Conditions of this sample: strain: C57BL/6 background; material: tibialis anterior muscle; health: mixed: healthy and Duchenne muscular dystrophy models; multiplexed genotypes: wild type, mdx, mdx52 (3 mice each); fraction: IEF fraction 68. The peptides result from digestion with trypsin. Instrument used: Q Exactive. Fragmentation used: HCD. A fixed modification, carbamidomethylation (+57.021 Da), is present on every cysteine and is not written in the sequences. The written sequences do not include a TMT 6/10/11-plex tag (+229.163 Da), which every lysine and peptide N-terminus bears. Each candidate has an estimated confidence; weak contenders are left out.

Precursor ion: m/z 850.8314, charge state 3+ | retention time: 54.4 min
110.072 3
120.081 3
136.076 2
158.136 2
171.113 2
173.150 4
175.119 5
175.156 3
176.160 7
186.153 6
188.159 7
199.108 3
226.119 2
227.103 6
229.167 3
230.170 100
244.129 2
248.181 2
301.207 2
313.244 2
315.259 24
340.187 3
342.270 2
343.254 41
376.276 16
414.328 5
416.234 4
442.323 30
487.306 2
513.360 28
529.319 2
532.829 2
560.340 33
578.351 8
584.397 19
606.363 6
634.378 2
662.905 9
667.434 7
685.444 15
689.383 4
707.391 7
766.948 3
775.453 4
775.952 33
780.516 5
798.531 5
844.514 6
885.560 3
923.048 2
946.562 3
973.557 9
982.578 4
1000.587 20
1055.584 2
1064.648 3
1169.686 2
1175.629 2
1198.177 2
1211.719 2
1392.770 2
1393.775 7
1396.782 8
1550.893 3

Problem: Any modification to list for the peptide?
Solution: Yes, the peptide bears oxidation on W15.

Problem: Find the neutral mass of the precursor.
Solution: Using (m/z − 1.00728) × 3, the mass is 2549.472 Da.

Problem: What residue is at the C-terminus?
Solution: Lysine, symbol K.

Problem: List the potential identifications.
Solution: IVAATLSDPELFKEW(ox)K
Probability correct: 0.90
Alternatives: nothing close

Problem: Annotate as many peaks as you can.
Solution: 376.276: y1 | 578.351: y2 | 707.391: y3 | 1064.648: y4 | 532.829: y4(2+) | 1211.719: y5 | 606.363: y5(2+) | 662.905: y6(2+) | 1550.893: y8 | 775.952: y8(2+) | 343.254: b1 | 442.323: b2 | 513.360: b3 | 584.397: b4 | 685.444: b5 | 798.531: b6 | 885.560: b7 | 1000.587: b8 | 560.340: y2-18 | 689.383: y3-18 | 766.948: y8-18(2+) | 667.434: b5-18 | 780.516: b6-18 | 982.578: b8-18 | 315.259: a1 | 414.328: a2 | 171.113: internal-VA | 199.108: internal-PE-28 | 226.119: internal-AAT-18 | 227.103: internal-PE | 244.129: internal-AAT | 340.187: internal-PEL | 487.306: internal-KE | 634.378: internal-FKE | 844.514: internal-PELFK | 973.557: internal-PELFKE | 120.081: immonium F | 230.170: whole tag

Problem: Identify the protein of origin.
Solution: Aspartate aminotransferase, cytoplasmic (Got1, P05201), residues 306 to 321.